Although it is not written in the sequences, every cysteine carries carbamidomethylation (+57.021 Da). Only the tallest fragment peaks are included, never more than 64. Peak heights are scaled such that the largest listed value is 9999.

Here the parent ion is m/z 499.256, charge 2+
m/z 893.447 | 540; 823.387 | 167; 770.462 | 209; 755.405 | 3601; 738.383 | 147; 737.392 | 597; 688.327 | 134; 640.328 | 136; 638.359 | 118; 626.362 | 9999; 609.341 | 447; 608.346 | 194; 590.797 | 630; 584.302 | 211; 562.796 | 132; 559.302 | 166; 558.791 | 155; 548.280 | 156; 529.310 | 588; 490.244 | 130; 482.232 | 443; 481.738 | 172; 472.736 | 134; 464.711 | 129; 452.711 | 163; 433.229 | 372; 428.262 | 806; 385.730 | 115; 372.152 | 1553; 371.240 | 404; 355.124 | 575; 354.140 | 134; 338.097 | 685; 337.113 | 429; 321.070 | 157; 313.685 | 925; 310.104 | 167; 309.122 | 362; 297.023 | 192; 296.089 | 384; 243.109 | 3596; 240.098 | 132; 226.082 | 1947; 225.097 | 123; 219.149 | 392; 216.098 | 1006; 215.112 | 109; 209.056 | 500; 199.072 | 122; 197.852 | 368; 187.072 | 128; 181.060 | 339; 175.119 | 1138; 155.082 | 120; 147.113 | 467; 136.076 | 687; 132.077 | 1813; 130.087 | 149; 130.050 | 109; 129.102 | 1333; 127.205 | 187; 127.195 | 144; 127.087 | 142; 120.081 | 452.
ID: NQEPTGPVR
Est. probability: 0.99
Monoisotopic mass: 996.4989 Da
Share of listed intensity explained: 66%
Bonds covered: 6 of 8
Explained peaks: 127.087 = int(GP-CO); 155.082 = int(GP); 175.119 = y1; 215.112 = a2; 225.097 = b2-H2O; 226.082 = b2-NH3; 243.109 = b2; 313.685 = y6²⁺; 354.140 = b3-H2O; 355.124 = b3-NH3; 371.240 = y3; 372.152 = b3; 428.262 = y4; 433.229 = y8-H2O²⁺; 529.310 = y5; 608.346 = y6-H2O; 609.341 = y6-NH3; 626.362 = y6; 737.392 = y7-H2O; 738.383 = y7-NH3; 755.405 = y7; 823.387 = b8

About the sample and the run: Proteins were cut into peptides with trypsin. Fragmentation | HCD.